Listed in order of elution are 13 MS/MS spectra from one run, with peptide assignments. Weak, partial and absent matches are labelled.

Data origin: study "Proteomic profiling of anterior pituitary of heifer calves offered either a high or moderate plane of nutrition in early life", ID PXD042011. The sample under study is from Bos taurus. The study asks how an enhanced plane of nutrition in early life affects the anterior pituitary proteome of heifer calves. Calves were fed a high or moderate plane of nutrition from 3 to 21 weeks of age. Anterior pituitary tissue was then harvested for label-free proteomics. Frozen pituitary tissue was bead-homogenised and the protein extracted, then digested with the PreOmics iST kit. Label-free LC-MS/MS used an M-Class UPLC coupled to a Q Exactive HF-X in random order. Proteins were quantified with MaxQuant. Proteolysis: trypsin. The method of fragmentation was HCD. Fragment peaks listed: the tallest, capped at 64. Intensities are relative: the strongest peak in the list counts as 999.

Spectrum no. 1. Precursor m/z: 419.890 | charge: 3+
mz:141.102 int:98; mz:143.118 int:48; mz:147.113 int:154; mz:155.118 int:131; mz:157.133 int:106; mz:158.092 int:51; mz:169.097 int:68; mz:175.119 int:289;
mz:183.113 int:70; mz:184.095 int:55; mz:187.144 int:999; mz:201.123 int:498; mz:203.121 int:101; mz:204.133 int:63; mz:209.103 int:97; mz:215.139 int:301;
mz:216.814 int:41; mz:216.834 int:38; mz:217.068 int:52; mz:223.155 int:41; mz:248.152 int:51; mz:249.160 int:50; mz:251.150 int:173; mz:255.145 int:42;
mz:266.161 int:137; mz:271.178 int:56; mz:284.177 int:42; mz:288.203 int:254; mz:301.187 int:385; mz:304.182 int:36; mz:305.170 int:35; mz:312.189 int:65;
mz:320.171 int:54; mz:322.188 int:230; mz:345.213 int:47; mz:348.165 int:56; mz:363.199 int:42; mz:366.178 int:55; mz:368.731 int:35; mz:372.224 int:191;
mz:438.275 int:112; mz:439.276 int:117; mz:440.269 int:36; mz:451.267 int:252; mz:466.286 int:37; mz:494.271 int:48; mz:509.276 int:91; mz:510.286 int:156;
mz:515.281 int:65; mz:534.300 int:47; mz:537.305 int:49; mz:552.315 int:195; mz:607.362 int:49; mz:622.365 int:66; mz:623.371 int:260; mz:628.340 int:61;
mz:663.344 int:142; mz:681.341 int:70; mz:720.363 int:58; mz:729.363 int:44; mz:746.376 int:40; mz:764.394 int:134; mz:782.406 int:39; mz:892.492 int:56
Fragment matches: 175.119 is y1 +R; 288.203 is y2 +L; 451.267 is y3 +Y; 552.315 is y4 +T; 663.344 is y5 +E(-h2o); 764.394 is y6 +T; 892.492 is y7 +K; 515.281 is y8^2+ +H; 366.178 is b3 +DLH; 494.271 is b4 +K; 158.092 is y1-17; 271.178 is y2-17; 534.300 is y4-18; 348.165 is b3-18; 201.123 is a2
Interpretation: DLHKTE(-h2o)TYLR
Conf.: tentative, 55%
Runners-up: DLHKT(-h2o)ETYLR - speculative, 25%; DLHKTET(-h2o)YLR - speculative, 10%
Same sequence; the site is what is uncertain.
Measured neutral mass: 1256.648 Da

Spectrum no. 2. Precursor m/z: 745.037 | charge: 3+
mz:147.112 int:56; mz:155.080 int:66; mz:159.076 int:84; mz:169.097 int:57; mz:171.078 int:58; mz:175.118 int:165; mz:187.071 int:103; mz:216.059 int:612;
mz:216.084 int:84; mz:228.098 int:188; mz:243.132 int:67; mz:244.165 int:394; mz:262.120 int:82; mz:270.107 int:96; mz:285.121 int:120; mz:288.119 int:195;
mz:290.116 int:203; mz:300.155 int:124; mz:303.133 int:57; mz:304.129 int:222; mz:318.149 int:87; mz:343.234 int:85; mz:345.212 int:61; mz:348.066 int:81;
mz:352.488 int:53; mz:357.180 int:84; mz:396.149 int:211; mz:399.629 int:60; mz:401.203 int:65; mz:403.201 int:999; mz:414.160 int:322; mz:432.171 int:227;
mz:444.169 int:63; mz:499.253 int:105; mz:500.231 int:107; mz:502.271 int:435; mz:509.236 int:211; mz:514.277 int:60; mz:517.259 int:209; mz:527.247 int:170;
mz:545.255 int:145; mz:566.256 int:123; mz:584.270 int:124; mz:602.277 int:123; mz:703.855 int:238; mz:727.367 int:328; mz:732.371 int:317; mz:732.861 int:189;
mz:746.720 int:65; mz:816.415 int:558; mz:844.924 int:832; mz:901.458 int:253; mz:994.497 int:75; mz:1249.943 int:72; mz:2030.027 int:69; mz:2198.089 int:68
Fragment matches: 175.118 is y1 +R; 703.855 is y14^2+; 732.371 is y15^2+ +G; 816.415 is y17^2+ +PA; 844.924 is y18^2+ +G; 994.497 is y21^2+ +GEI; 303.133 is b4; 432.171 is b5 +E; 545.255 is b6 +I; 602.277 is b7 +G; 228.098 is b3-18; 285.121 is b4-18; 414.160 is b5-18; 527.247 is b6-18; 584.270 is b7-18; 517.259 is a6; 270.107 is TGE-18 internal; 288.119 is TGE internal; 300.155 is GEI internal; 401.203 is TGEI internal
Interpretation: GSTGEIGPAGPP(ox)GPP(ox)GLRGNP(ox)GSR
Conf.: speculative, 30%
Measured neutral mass: 2232.089 Da

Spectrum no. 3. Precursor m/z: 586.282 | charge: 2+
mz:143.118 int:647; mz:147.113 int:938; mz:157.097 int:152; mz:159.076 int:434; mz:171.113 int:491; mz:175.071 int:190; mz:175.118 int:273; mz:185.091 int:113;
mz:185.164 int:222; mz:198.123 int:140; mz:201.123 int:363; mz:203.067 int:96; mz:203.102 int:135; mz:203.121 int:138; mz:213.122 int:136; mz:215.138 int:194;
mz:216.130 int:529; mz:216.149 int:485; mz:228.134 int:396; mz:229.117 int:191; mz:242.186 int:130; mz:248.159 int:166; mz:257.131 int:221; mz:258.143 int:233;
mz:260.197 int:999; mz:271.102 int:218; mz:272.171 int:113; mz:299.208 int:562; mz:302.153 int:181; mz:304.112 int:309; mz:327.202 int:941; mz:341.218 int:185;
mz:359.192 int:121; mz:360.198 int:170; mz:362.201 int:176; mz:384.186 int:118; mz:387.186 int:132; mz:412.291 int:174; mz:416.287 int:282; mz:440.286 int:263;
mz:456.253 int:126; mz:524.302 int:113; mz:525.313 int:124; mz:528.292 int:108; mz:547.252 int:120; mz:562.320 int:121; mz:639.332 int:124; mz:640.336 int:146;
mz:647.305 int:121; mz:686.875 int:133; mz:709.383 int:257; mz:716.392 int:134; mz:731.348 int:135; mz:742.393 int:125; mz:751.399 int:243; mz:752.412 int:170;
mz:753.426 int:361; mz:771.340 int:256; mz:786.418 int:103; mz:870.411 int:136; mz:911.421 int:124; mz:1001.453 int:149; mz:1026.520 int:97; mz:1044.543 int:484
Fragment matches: 271.102 is y2 +HD; 384.186 is y3 +I; 547.252 is y4 +Y; 771.340 is y6 +SH; 870.411 is y7 +V; 1001.453 is y8 +M; 171.113 is b2 +AV; 302.153 is b3 +M; 143.118 is a2
Interpretation: AVMVSHYIHD
Conf.: fair, 75%
Measured neutral mass: 1170.549 Da

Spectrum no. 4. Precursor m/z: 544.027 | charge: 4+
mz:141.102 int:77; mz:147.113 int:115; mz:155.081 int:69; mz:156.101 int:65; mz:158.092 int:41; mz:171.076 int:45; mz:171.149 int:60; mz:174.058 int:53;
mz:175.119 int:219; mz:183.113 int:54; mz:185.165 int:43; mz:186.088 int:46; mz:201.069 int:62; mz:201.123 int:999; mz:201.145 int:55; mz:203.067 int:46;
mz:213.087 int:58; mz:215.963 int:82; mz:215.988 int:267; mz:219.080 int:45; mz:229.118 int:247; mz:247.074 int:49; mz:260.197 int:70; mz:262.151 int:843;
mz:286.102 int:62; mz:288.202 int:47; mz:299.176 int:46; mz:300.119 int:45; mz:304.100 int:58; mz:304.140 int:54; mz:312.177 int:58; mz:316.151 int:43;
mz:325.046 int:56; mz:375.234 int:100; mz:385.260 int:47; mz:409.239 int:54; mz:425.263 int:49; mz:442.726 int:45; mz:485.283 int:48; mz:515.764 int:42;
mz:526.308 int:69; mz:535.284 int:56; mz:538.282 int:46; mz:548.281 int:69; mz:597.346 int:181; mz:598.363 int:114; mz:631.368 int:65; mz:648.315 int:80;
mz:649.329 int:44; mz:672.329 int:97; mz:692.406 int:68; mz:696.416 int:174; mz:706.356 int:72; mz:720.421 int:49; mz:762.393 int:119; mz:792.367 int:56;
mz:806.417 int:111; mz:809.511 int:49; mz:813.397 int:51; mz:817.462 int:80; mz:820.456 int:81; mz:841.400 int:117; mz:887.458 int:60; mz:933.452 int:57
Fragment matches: 175.119 is y1 +R; 312.177 is y2 +H; 425.263 is y3 +I; 526.308 is y4 +T; 597.346 is y5 +A; 299.176 is y5^2+; 696.416 is y6 +V; 809.511 is y7 +I; 548.281 is b4; 649.329 is b5 +T; 706.356 is b6 +G; 158.092 is y1-17
Interpretation: ERVYTGNENDGQIVATIHR picked at isotope +1
Conf.: firm, 98%
PTMs: none | Elemental formula: C91H146N30O32 | Monoisotopic mass: 2171.0719 Da | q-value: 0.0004 | Protein's organism: Bos taurus | Measured neutral mass: 2172.079 Da (M+1 peak)

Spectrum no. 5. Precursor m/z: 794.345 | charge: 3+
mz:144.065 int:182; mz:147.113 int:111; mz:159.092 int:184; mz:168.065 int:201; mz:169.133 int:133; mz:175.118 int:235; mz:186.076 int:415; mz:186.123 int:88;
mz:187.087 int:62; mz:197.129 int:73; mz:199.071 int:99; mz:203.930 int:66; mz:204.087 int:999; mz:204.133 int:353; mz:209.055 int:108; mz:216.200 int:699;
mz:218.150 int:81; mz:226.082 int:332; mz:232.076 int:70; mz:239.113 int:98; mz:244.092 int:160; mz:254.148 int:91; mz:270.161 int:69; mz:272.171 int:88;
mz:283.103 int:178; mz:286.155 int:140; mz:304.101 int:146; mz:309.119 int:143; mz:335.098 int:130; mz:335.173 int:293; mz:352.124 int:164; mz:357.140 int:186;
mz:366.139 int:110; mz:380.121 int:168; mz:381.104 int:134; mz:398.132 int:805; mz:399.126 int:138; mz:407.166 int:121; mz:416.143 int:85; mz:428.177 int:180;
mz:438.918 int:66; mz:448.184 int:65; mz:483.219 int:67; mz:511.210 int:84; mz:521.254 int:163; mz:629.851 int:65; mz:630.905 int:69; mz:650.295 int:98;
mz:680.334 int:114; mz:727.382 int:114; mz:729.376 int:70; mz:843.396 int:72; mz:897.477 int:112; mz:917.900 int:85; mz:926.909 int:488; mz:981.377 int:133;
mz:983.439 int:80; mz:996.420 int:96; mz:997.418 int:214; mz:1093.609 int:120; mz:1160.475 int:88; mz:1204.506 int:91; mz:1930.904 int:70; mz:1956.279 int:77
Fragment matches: 204.133 is y1 +K(cam); 335.173 is y2 +M; 521.254 is y3 +W; 650.295 is y4 +E; 926.909 is y15^2+; 983.439 is y16^2+ +L; 244.092 is b2 +EN; 416.143 is b4 +GD; 186.123 is y1-18; 917.900 is y15-18^2+; 226.082 is b2-18; 283.103 is b3-18; 398.132 is b4-18; 511.210 is b5-18; 159.092 is imm(W)
Interpretation: ENGDLPESSRDSLSEDEWMK(cam)
Conf.: speculative, 35%
Runners-up: ENGDLPESSRDSLSEDEWM(cam)K - speculative, 5%
Same sequence; the site is what is uncertain.
Measured neutral mass: 2380.013 Da

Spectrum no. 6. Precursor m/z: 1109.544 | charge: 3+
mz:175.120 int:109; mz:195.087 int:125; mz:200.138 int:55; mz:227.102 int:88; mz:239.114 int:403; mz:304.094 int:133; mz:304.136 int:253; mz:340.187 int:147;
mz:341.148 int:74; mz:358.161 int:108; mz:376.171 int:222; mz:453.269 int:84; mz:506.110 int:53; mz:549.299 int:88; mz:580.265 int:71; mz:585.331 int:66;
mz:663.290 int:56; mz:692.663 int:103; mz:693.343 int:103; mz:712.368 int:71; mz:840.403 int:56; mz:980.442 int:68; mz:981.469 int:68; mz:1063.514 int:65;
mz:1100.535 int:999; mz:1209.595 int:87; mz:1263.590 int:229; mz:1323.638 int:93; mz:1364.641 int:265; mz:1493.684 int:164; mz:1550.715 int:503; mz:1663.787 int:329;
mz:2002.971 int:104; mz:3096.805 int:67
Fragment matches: 175.120 is y1 +R; 549.299 is y5; 1100.535 is y9; 1263.590 is y10 +Y; 1364.641 is y11 +T; 1493.684 is y12 +E; 1550.715 is y13 +G; 1663.787 is y14 +I; 2002.971 is y17 +PEI; 239.114 is b2 +TH; 376.171 is b3 +H; 580.265 is b5 +GF; 693.343 is b6 +L; 1209.595 is b11; 1323.638 is b12 +N; 358.161 is b3-18; 195.087 is HG internal; 227.102 is PE internal; 340.187 is PEI internal; 453.269 is PEII internal
Interpretation: THHGFLTDATKNPEIIGETYPYQYSSSIR picked at isotope +1
Conf.: firm, 99%
PTMs: none | Elemental formula: C149H221N39O48 | Monoisotopic mass: 3324.6051 Da | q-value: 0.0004 | Protein's organism: Bos taurus | Measured neutral mass: 3325.610 Da (M+1 peak)

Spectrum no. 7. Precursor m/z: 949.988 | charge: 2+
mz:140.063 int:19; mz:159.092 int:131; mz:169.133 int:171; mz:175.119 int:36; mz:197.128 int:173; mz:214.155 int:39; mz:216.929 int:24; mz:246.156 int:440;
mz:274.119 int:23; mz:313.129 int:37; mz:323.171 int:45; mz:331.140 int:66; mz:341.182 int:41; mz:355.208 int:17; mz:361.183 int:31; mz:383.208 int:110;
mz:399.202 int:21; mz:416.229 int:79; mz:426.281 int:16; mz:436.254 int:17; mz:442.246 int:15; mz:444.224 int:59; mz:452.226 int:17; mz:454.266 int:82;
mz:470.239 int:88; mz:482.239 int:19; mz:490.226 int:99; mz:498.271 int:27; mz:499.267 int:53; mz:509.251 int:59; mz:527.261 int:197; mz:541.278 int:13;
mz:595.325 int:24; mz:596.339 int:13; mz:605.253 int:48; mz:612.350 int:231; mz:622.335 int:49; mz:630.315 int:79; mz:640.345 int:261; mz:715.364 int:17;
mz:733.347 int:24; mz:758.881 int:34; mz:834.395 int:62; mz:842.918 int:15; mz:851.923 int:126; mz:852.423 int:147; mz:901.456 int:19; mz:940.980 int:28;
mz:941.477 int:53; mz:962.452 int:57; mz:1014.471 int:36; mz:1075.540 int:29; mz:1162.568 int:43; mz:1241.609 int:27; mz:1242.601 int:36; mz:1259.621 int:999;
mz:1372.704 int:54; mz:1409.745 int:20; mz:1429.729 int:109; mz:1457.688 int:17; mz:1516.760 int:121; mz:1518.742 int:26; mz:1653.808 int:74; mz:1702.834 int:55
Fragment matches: 175.119 is y1 +R; 246.156 is y2 +A; 361.183 is y3 +D; 490.226 is y4 +E; 605.253 is y5 +D; 733.347 is y6 +K; 834.395 is y7 +T; 962.452 is y8 +Q; 1075.540 is y9 +L; 1162.568 is y10 +S; 1259.621 is y11 +P; 630.315 is y11^2+; 1372.704 is y12 +L; 1429.729 is y13 +G; 715.364 is y13^2+; 1516.760 is y14 +S; 758.881 is y14^2+; 1702.834 is y15 +W; 851.923 is y15^2+; 901.456 is y16^2+ +V; 197.128 is b2 +PV; 383.208 is b3 +W; 470.239 is b4 +S; 527.261 is b5 +G; 640.345 is b6 +L; 1409.745 is b13; 1653.808 is b15 +ED; 1241.609 is y11-18; 1242.601 is y11-17; 842.918 is y15-18^2+; 452.226 is b4-18; 509.251 is b5-18; 622.335 is b6-18; 169.133 is a2; 442.246 is a4; 499.267 is a5; 612.350 is a6; 940.980 is precursor-18^2+; 941.477 is precursor-17^2+; 274.119 is WS internal; 313.129 is WSG-18 internal; 331.140 is WSG internal; 444.224 is WSGL internal; 159.092 is imm(W); 852.423 is y15^2+ 13C
Interpretation: PVWSGLPSLQTKDEDAR
Conf.: firm, 99%
PTMs: none | Elemental formula: C83H131N23O28 | Monoisotopic mass: 1897.9534 Da | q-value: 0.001 | Measured neutral mass: 1897.961 Da

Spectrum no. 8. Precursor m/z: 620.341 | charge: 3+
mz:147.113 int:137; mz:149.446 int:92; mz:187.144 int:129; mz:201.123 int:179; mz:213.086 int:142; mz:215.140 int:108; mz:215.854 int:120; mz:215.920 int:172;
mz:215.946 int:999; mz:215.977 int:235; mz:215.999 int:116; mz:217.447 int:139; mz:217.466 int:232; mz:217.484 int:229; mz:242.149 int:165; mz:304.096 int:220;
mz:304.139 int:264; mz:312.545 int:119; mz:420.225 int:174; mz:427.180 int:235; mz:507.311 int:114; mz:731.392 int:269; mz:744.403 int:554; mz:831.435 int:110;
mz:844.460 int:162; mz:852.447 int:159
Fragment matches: 147.113 is y1 +K; 420.225 is y3 +C(cam)L; 744.403 is y6 +PQV; 731.392 is b6; 844.460 is b7 +L
Interpretation: LHGFIYLQAAPQVC(cam)LK picked at isotope +1
Conf.: good, 90%
PTMs: carbamidomethylation on C14 | Elemental formula: C87H136N22O21S | Monoisotopic mass: 1856.9971 Da | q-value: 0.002 | Protein's organism: Bos taurus | Measured neutral mass: 1858.001 Da (M+1 peak)

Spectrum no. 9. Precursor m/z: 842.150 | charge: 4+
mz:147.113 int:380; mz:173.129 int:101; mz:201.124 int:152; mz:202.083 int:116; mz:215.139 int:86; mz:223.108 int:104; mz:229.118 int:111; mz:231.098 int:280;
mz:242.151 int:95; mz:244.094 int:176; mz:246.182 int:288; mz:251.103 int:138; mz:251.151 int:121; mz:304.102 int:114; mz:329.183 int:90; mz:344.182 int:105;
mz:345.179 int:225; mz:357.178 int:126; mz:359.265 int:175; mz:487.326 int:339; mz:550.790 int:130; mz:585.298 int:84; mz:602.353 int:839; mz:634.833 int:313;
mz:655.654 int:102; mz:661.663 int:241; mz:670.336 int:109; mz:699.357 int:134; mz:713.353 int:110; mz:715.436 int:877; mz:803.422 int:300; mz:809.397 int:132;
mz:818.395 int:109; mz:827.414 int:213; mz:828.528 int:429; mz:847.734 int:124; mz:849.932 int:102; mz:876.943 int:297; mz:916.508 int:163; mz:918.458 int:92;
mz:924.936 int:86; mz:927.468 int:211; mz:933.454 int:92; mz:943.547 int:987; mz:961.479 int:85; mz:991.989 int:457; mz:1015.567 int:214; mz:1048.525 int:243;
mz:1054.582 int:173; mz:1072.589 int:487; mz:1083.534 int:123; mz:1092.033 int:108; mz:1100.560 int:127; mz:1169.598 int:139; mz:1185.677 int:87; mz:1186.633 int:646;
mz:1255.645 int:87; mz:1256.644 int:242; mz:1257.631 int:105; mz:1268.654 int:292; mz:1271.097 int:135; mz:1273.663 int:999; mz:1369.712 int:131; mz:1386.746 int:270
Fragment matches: 147.113 is y1 +K; 201.124 is b2 +IS; 329.183 is b4 +GA; 1169.598 is b12; 1256.644 is b13 +S; 849.932 is b17^2+; 173.129 is a2
Interpretation: ISGAIGPC(cam)VSLNSKGPC(cam)VSENEIGTGGTC(cam)QWK picked at isotope +2
Conf.: speculative, 30%
Measured neutral mass: 3364.571 Da (M+2 peak)

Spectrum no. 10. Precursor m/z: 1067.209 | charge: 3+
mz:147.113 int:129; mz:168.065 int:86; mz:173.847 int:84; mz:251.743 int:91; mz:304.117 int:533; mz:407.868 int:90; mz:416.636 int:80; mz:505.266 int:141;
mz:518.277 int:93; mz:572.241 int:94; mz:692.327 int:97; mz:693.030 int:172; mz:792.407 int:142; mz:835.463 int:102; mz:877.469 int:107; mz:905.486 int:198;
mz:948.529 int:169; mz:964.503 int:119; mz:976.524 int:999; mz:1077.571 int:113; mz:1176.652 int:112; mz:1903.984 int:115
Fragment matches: 147.113 is y1 +K; 835.463 is y7; 964.503 is y8 +E; 1176.652 is y10 +VL; 792.407 is b7; 905.486 is b8 +I; 976.524 is b9 +A; 948.529 is a9; 304.117 is DTS internal
Interpretation: NRGTVTYIAPPGNYDTSDVVLELEFEGIK picked at isotope +2
Conf.: good, 90%
PTMs: none | Elemental formula: C143H221N35O48 | Monoisotopic mass: 3196.5928 Da | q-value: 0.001 | Protein's organism: Bos taurus | Measured neutral mass: 3198.605 Da (M+2 peak)

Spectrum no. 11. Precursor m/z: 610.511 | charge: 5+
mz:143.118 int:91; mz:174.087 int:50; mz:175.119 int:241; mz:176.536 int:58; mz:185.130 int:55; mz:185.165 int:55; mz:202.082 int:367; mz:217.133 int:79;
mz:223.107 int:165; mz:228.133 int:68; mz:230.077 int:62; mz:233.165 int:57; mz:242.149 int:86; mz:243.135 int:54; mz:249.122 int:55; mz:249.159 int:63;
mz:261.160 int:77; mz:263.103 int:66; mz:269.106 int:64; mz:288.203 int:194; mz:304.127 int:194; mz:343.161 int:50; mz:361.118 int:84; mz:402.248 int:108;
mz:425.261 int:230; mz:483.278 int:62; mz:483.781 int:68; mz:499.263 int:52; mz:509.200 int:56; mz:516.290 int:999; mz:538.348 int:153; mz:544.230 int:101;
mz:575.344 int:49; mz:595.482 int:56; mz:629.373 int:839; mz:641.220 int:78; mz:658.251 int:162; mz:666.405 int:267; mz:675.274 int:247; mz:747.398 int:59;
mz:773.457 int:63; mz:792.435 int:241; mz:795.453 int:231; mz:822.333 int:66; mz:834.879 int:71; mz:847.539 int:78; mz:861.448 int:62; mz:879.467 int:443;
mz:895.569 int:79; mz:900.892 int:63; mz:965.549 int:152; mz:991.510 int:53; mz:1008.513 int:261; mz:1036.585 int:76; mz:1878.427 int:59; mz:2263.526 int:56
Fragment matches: 175.119 is y1 +R; 288.203 is y2 +I; 425.261 is y3 +H; 538.348 is y4 +L; 666.405 is y5 +Q; 795.453 is y6 +E; 965.549 is y8 +GL; 483.278 is y8^2+; 1036.585 is y9 +A; 575.344 is y10^2+ +L; 269.106 is b2 +HM; 834.879 is b14^2+; 261.160 is y4-17^2+; 747.398 is y13-17^2+; 242.149 is LAG internal; 483.781 is y8^2+ 13C
Interpretation: HMETHSTVSREELMMVLAGLEQLHIR picked at isotope +1
Conf.: good, 90%
PTMs: none | Elemental formula: C129H215N39O40S3 | Monoisotopic mass: 3046.5151 Da | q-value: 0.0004 | Protein's organism: Bos taurus | Measured neutral mass: 3047.519 Da (M+1 peak)

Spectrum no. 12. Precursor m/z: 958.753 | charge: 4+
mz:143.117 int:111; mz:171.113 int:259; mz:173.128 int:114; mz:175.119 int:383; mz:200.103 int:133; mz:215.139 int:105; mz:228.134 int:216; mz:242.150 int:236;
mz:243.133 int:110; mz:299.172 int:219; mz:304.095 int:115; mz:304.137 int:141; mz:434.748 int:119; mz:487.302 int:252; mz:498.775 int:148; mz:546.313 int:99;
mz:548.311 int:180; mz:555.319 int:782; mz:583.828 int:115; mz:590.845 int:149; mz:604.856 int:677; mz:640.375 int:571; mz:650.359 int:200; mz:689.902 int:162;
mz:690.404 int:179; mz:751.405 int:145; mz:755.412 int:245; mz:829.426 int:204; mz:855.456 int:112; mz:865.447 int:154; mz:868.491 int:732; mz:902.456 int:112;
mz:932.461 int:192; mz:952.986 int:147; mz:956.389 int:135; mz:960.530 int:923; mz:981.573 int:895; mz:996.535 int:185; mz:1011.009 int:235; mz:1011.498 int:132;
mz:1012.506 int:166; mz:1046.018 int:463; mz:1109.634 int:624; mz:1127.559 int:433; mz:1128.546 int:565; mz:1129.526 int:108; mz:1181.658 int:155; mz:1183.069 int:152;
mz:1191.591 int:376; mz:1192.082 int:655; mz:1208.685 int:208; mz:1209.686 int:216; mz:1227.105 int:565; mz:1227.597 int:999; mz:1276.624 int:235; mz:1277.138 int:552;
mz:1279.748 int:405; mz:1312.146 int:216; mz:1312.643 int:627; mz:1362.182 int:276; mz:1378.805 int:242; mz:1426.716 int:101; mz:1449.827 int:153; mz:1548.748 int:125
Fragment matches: 175.119 is y1 +R; 487.302 is y4 +PSK; 650.359 is y5 +Y; 751.405 is y6 +T; 865.447 is y7 +N; 1012.506 is y8 +F; 1548.748 is y12; 902.456 is y14^2+ +VR; 952.986 is y15^2+ +T; 1046.018 is y17^2+ +AD; 1127.559 is y18^2+ +Y; 1191.591 is y19^2+ +Q; 1227.105 is y20^2+ +A; 1276.624 is y21^2+ +V; 1312.146 is y22^2+ +A; 243.133 is b2 +LE; 640.375 is b5 +IRQ; 755.412 is b6 +D; 868.491 is b7 +L; 434.748 is b7^2+; 981.573 is b8 +I; 1109.634 is b9 +Q; 555.319 is b9^2+; 1208.685 is b10 +V; 604.856 is b10^2+; 1279.748 is b11 +A; 1378.805 is b12 +V; 689.902 is b12^2+; 1449.827 is b13 +A; 1183.069 is y19-17^2+; 546.313 is b9-18^2+; 1181.658 is b21-18^2+; 215.139 is a2; 143.117 is VA-28 internal; 171.113 is VA internal; 200.103 is AQ internal; 228.134 is QV internal; 242.150 is IQ internal; 299.172 is QVA internal; 690.404 is b12^2+ 13C; 1192.082 is y19^2+ 13C; 1209.686 is b10 13C; 1227.597 is y20^2+ 13C; 1312.643 is y22^2+ 13C
Interpretation: LEIRQDLIQVAVAQYADTVRPEFYFNTYPSKR picked at isotope +1
Conf.: firm, 98%
PTMs: none | Elemental formula: C175H268N46O51 | Monoisotopic mass: 3829.9792 Da | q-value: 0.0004 | Protein's organism: Bos taurus | Measured neutral mass: 3830.983 Da (M+1 peak)

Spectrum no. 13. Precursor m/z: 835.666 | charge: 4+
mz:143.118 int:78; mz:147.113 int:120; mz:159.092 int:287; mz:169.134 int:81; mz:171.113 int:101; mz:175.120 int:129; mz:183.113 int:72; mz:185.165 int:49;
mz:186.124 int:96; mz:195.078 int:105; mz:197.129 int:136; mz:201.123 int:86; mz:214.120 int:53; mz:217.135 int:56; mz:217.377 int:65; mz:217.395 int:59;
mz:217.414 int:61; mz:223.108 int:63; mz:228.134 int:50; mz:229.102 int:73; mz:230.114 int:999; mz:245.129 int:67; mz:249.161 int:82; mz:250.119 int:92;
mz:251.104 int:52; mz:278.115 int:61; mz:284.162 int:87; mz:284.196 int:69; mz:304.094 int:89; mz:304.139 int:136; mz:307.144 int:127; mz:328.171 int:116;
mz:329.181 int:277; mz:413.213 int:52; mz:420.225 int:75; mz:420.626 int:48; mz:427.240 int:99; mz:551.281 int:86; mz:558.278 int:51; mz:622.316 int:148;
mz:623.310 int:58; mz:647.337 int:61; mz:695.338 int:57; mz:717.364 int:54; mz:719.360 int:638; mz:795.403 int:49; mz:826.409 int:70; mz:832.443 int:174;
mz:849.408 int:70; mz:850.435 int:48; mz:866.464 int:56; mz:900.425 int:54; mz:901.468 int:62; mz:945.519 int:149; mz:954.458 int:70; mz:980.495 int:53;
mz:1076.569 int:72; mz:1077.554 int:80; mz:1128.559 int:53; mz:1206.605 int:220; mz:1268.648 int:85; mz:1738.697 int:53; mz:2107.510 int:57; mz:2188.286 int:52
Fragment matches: 147.113 is y1 +K; 307.144 is y2 +C(cam); 420.225 is y3 +L; 719.360 is y6 +PAM; 832.443 is y7 +L; 945.519 is y8 +L; 1076.569 is y9 +M; 230.114 is b2 +TQ; 329.181 is b3 +V; 623.310 is y10-17^2+; 169.134 is VP-28 internal; 183.113 is VT-18 internal; 197.129 is VP internal; 201.123 is VT internal; 228.134 is QV internal; 229.102 is PM internal; 328.171 is VPM internal; 427.240 is VPMV internal; 558.278 is PMVVM internal; 159.092 is imm(W)
Interpretation: TQVPMVVMPHGGPHSSFVTSWMLLPAMLC(cam)K picked at isotope +1
Conf.: good, 90%
PTMs: carbamidomethylation on C29 | Elemental formula: C150H236N38O38S5 | Monoisotopic mass: 3337.6306 Da | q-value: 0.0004 | Protein's organism: Bos taurus | Measured neutral mass: 3338.635 Da (M+1 peak)